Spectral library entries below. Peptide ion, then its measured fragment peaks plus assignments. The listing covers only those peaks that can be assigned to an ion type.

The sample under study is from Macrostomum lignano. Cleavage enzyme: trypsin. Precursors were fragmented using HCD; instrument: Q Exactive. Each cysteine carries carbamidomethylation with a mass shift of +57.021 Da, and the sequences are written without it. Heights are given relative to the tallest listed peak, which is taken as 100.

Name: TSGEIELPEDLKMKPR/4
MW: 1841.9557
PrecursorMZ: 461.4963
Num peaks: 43
102.056 43 imm E
104.053 11 imm M
145.061 14 internal SG
161.092 18 a_2
171.076 10 b_2-18
175.119 28 y_1
187.072 21 internal GE
189.087 16 b_2
199.108 46 internal PE-28
215.139 28 internal EI-28
225.123 9 internal EI-18
227.103 32 internal PE
228.098 19 b_3-18
242.186 11 internal LK
243.134 56 internal EI
246.108 8 b_3
272.172 40 y_2
274.104 23 internal SGE
300.155 15 internal GEI
330.204 12 y_5^2
342.130 81 internal PED
347.156 9 a_4
357.140 14 b_4-18
371.875 49 y_9^3
375.151 35 b_4
386.747 25 y_6^2
400.267 32 y_3
444.260 17 y_7^2
455.214 14 internal LPED
470.224 10 b_5-18
488.235 9 b_5
499.776 9 y_8-18^2
508.781 22 y_8^2
531.308 63 y_4
548.301 9 y_9-18^2
557.308 100 y_9^2
583.309 9 internal PEDLK
599.268 9 b_6-18
613.849 11 y_10^2
659.403 32 y_5
772.488 16 y_6
887.514 20 y_7
1016.552 9 y_8
Probability correct: 99%

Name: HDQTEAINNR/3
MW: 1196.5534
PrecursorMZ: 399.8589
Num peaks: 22
101.071 13 imm Q
102.055 54 imm E
110.072 76 imm H
112.087 9 imm R-17
158.093 12 y_1-17
175.119 50 y_1
232.598 11 b_4-18^2
253.093 44 b_2
272.136 11 y_2-17
289.162 15 y_2
297.119 11 b_5-18^2
363.142 25 b_3-18
381.152 14 b_3
386.179 23 y_3-17
403.205 100 y_3
464.189 33 b_4-18
482.200 21 b_4
516.290 42 y_4
587.326 53 y_5
593.231 6 b_5-18
611.242 25 b_5
682.280 14 b_6
Probability correct: 99%

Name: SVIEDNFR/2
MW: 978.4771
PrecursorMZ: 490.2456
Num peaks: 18
102.055 2 imm E
112.087 2 imm R-17
120.081 10 imm F
158.092 5 y_1-17
159.113 100 a_2
175.119 15 y_1
187.108 16 b_2
215.139 6 internal IE-28
230.077 2 internal DN
243.134 4 internal IE
305.161 3 y_2-17
322.186 3 y_2
419.204 4 y_3-17
436.231 16 y_3
551.259 14 y_4
662.288 3 y_5-18
680.300 25 y_5
793.383 28 y_6
Probability correct: 99%

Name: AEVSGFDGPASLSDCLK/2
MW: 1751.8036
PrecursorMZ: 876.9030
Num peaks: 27
120.081 61 imm F
127.087 9 internal GP-28
129.103 26 y_1-18
130.086 6 y_1-17
133.043 13 imm C(cam)
147.113 6 y_1
155.082 18 internal GP
173.092 38 a_2
187.108 17 internal VS
201.087 75 b_2
226.119 7 internal GPA
246.127 11 internal CL-28
274.121 14 internal CL
292.129 9 internal SGF
300.155 17 b_3
313.151 6 internal GPAS
341.145 7 internal DGPA
407.157 18 internal SGFD
420.227 18 y_3
524.255 8 y_10^2
535.255 6 y_4
622.288 30 y_5
735.370 15 y_6
822.404 21 y_7
990.477 100 y_9
1047.519 36 y_10
1162.534 17 y_11
Probability correct: 90%

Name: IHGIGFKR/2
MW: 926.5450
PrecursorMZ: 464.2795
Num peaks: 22
110.072 100 imm H
112.087 3 imm R-17
120.081 25 imm F
143.118 17 internal GI-28
158.092 6 y_1-17
167.093 4 internal HG-28
171.113 5 internal GI
175.119 44 y_1
195.088 12 internal HG
223.155 13 a_2
228.134 5 internal GIG
251.150 32 b_2
286.187 5 y_2-17
290.161 2 b_3-18
308.171 8 b_3
399.225 2 y_7-17^2
407.738 42 y_7^2
490.276 2 y_4-17
507.302 8 y_4
620.387 6 y_5
660.382 4 y_6-17
677.410 58 y_6
Probability correct: 95%